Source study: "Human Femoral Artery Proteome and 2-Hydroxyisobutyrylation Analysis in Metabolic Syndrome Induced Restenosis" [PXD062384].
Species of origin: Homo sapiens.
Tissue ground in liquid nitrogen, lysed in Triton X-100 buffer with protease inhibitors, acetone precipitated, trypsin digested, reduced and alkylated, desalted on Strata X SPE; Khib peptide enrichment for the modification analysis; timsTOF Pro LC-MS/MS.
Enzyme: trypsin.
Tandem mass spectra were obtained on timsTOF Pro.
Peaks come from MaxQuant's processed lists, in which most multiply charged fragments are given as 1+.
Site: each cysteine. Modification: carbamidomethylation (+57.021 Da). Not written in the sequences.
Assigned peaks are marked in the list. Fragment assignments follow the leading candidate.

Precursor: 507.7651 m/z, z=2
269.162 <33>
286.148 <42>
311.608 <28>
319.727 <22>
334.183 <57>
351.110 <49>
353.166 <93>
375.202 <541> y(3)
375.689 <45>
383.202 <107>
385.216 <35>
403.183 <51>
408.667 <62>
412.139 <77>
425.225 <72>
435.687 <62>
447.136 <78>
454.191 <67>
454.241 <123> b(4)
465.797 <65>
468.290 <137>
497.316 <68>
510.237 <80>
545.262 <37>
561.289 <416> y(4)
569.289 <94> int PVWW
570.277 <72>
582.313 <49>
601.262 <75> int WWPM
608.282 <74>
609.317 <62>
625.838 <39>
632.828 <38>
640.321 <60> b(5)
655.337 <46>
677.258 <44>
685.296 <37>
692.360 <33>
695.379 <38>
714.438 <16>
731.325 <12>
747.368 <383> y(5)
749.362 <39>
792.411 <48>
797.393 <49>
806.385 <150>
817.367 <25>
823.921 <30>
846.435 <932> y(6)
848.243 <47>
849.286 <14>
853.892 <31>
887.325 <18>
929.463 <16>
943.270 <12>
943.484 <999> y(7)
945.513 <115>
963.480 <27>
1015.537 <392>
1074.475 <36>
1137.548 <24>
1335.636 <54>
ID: APVWWPMK - 0.99
PTMs: none | Monoisotopic mass: 1013.5157 Da | Mass error: -0.0 ppm | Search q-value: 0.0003 | Protein: Four and a half LIM domains protein 1 (FHL1, Q13642) | Residues: 301-308 | Measured neutral mass: 1013.516 Da